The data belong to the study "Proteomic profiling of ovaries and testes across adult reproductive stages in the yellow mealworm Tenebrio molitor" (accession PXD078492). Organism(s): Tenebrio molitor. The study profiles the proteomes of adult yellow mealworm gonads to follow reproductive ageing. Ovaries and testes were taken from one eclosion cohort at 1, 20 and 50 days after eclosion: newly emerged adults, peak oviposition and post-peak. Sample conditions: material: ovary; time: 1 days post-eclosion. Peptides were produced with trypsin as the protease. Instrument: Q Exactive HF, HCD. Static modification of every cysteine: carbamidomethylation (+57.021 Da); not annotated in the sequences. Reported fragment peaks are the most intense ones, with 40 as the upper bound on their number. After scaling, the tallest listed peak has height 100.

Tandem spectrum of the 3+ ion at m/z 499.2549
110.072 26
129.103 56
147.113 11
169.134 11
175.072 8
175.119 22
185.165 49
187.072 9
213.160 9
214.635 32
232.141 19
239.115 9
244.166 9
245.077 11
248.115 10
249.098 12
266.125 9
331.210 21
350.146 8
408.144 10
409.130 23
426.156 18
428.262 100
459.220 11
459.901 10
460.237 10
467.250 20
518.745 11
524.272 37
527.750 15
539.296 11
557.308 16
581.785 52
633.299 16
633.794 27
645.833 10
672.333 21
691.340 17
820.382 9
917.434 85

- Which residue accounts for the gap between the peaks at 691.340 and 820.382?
  Between the peaks lies a gap of 129.042, matching glutamate (E), for which the residue mass is 129.043.

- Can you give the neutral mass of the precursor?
  That works out to 1494.743 Da: (m/z − 1.00728) × 3.

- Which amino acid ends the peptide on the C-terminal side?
  R = arginine.

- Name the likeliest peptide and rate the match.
    LVQTHPESAEQTR [0.99]

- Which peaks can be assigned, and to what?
  m/z 917.434: y8
m/z 185.165: a2
m/z 633.794: y11-NH3++
m/z 110.072: Imm-H
m/z 175.119: y1
m/z 691.340: y6
m/z 633.299: y11-H2O++
m/z 527.750: y9++
m/z 518.745: y9-H2O++
m/z 459.220: y8++
m/z 820.382: y7
m/z 213.160: b2
Probably co-isolated: QHCPDGEDEPVGR, charge 3, m/z 499.21; its peaks: y2 232.141, b2 266.125, y3 331.210, b3 426.156, y4 428.262, y5 557.308, y6 672.333